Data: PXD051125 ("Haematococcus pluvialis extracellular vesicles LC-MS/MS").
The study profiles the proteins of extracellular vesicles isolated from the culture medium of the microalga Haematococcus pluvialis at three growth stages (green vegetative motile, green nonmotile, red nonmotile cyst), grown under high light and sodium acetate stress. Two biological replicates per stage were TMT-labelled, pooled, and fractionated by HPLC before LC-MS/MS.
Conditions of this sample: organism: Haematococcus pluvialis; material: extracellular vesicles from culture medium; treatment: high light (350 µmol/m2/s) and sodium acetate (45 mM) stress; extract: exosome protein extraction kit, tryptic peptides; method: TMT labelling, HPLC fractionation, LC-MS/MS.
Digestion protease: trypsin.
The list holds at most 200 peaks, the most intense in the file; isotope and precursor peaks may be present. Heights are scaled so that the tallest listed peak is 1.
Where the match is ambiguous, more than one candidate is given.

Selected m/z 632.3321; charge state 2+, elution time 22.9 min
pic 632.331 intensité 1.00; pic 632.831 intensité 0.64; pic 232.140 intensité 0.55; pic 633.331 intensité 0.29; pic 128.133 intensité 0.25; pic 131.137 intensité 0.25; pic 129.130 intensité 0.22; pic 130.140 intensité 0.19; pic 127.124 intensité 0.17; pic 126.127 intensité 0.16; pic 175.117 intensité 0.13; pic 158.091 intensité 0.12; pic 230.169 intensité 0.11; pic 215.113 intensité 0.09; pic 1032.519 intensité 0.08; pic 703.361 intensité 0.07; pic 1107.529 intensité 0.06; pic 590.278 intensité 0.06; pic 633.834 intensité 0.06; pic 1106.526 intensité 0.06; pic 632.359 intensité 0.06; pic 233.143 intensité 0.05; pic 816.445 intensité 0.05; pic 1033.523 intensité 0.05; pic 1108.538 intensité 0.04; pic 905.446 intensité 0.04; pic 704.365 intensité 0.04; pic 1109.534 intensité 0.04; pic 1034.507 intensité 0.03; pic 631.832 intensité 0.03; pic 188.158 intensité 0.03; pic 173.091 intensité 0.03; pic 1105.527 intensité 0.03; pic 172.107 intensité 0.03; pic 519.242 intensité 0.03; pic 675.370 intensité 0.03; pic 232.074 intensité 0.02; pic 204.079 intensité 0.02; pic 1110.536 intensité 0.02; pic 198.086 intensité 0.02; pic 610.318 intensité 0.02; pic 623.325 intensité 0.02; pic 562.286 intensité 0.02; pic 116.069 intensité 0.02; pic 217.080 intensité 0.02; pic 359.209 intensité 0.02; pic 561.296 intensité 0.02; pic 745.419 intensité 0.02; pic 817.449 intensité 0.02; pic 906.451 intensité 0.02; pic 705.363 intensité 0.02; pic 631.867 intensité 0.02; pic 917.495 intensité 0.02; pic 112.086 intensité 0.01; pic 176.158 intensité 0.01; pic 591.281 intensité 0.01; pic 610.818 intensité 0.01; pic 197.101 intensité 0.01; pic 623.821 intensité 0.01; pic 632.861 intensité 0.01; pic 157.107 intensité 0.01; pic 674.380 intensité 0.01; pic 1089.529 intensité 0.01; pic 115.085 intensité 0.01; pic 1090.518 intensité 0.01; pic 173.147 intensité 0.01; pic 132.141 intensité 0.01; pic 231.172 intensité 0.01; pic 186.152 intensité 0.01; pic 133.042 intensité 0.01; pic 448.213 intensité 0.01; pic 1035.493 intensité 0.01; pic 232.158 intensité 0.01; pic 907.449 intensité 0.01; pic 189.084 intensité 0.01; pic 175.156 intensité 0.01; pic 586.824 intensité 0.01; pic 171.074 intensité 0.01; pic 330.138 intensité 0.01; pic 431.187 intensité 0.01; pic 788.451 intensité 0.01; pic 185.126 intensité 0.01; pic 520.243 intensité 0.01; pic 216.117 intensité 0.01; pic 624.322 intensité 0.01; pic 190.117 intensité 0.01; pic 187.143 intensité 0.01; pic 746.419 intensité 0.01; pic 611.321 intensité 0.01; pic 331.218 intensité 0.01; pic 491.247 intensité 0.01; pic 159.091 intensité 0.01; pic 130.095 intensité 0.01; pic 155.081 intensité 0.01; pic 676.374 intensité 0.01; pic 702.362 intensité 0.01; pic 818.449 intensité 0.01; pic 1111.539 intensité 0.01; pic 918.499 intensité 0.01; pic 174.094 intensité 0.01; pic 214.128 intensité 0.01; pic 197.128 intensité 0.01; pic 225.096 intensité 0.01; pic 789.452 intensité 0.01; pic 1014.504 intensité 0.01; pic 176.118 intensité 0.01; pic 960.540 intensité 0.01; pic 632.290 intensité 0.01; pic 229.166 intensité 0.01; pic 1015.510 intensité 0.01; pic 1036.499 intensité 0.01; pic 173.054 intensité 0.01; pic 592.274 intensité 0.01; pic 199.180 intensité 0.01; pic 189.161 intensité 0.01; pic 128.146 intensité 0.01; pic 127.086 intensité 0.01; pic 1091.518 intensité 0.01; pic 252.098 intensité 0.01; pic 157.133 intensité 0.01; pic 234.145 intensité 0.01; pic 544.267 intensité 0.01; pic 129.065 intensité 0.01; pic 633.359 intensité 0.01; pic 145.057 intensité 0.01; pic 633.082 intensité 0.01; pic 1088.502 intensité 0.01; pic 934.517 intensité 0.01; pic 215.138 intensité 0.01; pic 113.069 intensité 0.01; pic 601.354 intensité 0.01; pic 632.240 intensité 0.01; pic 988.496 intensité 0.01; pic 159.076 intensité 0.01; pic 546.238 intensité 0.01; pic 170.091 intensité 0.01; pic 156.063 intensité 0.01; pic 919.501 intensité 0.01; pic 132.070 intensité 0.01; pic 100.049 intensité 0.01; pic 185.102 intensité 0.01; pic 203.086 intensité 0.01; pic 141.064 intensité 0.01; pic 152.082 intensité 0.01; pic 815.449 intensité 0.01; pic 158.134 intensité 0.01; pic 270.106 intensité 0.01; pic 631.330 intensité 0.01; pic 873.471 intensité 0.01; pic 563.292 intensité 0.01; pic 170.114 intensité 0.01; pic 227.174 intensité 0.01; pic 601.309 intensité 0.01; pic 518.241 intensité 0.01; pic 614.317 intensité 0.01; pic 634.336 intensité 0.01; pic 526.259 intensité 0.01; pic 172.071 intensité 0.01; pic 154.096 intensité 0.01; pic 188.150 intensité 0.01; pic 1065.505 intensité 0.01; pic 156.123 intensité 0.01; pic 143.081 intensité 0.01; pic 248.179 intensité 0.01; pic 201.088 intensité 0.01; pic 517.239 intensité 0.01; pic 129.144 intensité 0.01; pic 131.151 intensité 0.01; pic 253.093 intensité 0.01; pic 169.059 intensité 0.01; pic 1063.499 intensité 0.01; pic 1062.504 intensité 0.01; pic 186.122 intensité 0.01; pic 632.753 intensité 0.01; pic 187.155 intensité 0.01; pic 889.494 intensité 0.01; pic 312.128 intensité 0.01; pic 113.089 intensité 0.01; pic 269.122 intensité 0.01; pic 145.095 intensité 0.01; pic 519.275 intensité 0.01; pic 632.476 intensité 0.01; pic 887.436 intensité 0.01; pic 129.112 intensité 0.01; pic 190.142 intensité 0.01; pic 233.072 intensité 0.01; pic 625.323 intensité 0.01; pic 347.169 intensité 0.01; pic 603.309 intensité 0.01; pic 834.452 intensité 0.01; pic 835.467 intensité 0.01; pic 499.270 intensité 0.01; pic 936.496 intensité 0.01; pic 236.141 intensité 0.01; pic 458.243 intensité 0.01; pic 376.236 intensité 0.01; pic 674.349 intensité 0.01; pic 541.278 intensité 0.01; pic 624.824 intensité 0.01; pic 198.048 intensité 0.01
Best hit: (tmt)-EC(cam)ALITDGR
Match probability: 0.99
Mass error: +0.4 ppm; Explained intensity: 68%; Cleavages seen: 8 of 8; From protein: dihydroxy-acid dehydratase (HaLaN_10901, A0A699YWZ4); Precursor neutral mass: 1262.650 Da; Stretches of unproven order: none
Ions assigned: 112.086 immonium R-NH3, 113.089 immonium R-NH3 13C, 126.127 reporter, 127.124 reporter, 128.133 reporter, 129.112 immonium R, 129.130 reporter, 129.144 reporter, 130.140 reporter, 131.137 reporter, 131.151 reporter, 132.141 reporter 13C, 133.042 immonium C(cam), 157.107 y1-H2O, 157.133 internal AL-CO, 158.091 y1-NH3, 173.054 internal DG, 175.117 y1, 185.126 internal AL, 187.143 internal IT-CO, 189.084 internal TD-CO, 197.128 internal IT-H2O, 199.180 internal LI-CO, 204.079 internal C(cam)A-CO, 214.128 y2-H2O, 215.113 y2-NH3, 215.138 internal IT, 216.117 y2-NH3 13C, 217.080 internal TD, 227.174 internal LI, 230.169 cleaved tag, 231.172 cleaved tag 13C, 232.074 internal C(cam)A, 232.140 y2, 233.143 y2 13C, 234.145 y2 13C2, 330.138 y3-NH3, 331.218 a1, 347.169 y3, 359.209 b1, 431.187 y4-NH3, 448.213 y4, 458.243 internal C(cam)ALI, 491.247 a2, 519.242 b2, 520.243 b2 13C, 544.267 y5-NH3, 561.296 y5, 562.286 a3, 563.292 a3 13C, 590.278 b3, 591.281 b3 13C, 623.325 p-H2O++, 623.821 p-H2O++ 13C, 624.322 p-H2O++ 13C2, 624.824 p-H2O++ 13C3, 632.331 p++, 674.380 y6, 675.370 a4, 676.374 a4 13C, 703.361 b4, 704.365 b4 13C, 705.363 b4 13C2, 745.419 y7, 746.419 y7 13C, 788.451 a5, 789.452 a5 13C, 816.445 b5, 817.449 b5 13C, 818.449 b5 13C2, 887.436 y8-H2O, 889.494 a6, 905.446 y8, 906.451 y8 13C, 907.449 y8 13C2, 917.495 b6, 918.499 b6 13C, 919.501 b6 13C2, 1014.504 b7-H2O, 1015.510 b7-H2O 13C, 1032.519 b7, 1033.523 b7 13C